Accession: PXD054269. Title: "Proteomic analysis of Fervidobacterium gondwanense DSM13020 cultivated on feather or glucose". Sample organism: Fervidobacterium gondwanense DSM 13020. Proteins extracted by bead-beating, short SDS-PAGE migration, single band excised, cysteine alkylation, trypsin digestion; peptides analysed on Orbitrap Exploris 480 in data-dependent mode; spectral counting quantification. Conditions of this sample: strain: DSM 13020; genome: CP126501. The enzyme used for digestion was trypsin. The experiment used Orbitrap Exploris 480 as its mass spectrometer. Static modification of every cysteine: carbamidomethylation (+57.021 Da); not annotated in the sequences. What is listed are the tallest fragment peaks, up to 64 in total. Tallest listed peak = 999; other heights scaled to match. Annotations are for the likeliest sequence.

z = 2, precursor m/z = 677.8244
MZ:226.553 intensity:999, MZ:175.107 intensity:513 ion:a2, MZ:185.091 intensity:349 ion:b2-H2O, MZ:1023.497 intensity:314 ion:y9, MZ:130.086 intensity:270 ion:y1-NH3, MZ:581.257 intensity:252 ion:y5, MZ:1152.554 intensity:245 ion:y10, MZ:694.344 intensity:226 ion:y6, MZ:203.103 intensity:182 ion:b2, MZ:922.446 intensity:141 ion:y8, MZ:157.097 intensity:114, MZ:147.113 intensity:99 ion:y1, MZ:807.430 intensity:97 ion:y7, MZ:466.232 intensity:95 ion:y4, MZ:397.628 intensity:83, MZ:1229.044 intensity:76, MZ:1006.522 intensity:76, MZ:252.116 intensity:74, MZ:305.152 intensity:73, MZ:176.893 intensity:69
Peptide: TTETDLIDSTMK [0.99]
Modified residues: none
Formula: C55H95N13O24S
Monoisotopic mass: 1353.6334 Da
Precursor error: +0.7 ppm
Matched intensity: 64%
Protein match: Uncharacterized protein (SAMN02745226_00382, A0A1M7S047)
Location: 329-340
Species: Fervidobacterium gondwanense